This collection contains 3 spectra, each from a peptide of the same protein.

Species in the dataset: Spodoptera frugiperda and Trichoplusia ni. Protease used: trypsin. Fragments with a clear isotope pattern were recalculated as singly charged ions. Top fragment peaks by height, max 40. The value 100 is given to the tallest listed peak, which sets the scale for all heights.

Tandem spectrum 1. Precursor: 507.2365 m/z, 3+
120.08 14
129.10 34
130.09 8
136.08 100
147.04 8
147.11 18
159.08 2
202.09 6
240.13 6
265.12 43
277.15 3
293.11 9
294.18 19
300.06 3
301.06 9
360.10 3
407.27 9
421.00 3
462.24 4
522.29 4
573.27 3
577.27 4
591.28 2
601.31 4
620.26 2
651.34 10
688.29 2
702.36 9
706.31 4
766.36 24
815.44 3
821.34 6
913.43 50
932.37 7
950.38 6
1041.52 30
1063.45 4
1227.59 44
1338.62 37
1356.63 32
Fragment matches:
ion	m/z
y1 +K	147.11
y2 +F	294.18
y3 +L	407.27
y4 +D	522.29
y5 +E	651.34
y6 +D	766.36
y7 +F	913.43
y8 +K	1041.52
y10 +GE	1227.59
y11 +E	1356.63
b2 +YE	293.11
y1-H2O	129.10
y1-NH3	130.09
y2-NH3	277.15
y9-NH3 2+	577.27
y11-H2O	1338.62
a2	265.12
internal-DED	360.10
internal-GEKF	462.24
imm F	120.08
imm Y	136.08
Sequence: YEGEKFDEDLFK (99%)

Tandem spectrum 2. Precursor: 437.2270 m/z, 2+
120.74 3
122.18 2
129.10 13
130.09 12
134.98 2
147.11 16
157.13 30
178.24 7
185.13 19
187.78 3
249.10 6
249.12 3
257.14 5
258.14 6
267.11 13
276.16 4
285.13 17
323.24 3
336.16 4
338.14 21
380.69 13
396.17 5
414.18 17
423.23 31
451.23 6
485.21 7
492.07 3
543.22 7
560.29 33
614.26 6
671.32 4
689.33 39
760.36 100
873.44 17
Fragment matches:
ion	m/z
y1 +K	147.11
y2 +E	276.16
y3 +F	423.23
y4 +H	560.29
y5 +E	689.33
y6 +A	760.36
y6 2+	380.69
b2 +LA	185.13
b4 +EH	451.23
y1-H2O	129.10
y1-NH3	130.09
y2-H2O	258.14
y5-H2O	671.32
y5-H2O 2+	336.16
a2	157.13
internal-EH-H2O	249.10
internal-HF-CO	257.14
internal-EH	267.11
internal-HF	285.13
internal-AEH	338.14
internal-EHF-H2O	396.17
internal-EHF	414.18
internal-AEHF	485.21
internal-EHFE	543.22
Sequence: LAEHFEK (99%)

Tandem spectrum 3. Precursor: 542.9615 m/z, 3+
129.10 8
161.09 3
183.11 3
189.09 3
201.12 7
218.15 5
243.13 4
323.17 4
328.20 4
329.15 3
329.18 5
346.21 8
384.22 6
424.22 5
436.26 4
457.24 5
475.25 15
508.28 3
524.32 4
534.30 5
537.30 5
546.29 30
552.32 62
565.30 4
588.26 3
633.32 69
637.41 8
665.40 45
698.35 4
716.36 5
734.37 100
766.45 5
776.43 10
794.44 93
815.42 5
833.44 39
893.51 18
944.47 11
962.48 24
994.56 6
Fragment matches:
ion	m/z
y2 +AK	218.15
y3 +Q	346.21
y4 +E	475.25
y5 +A	546.29
y6 +S	633.32
y7 +T	734.37
y8 +V	833.44
y9 +E	962.48
b4	384.22
b6 +PA	552.32
b7 +I	665.40
b8 +E	794.44
b9 +V	893.51
b10 +T	994.56
y1-H2O	129.10
y2-NH3	201.12
y3-H2O	328.20
y3-NH3	329.18
y4-H2O	457.24
y7-H2O	716.36
y8-H2O	815.42
y9-H2O	944.47
b6-H2O	534.30
b8-H2O	776.43
a6	524.32
a7	637.41
a8	766.45
internal-TS-CO	161.09
internal-TS	189.09
internal-IE	243.13
internal-GPPA	323.17
internal-AEQ	329.15
internal-PPAIE	508.28
Sequence: KTGPPAIEVTSAEQAK (99%)

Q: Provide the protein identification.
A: Protein disulfide-isomerase (LOC113501048, A0A7E5WAY7, Trichoplusia ni).

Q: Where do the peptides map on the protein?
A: KTGPPAIEVTSAEQAK (129-144), YEGEKFDEDLFK (213-224), LAEHFEK (408-414).

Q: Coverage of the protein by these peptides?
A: 7%, that is 35 of 494 residues.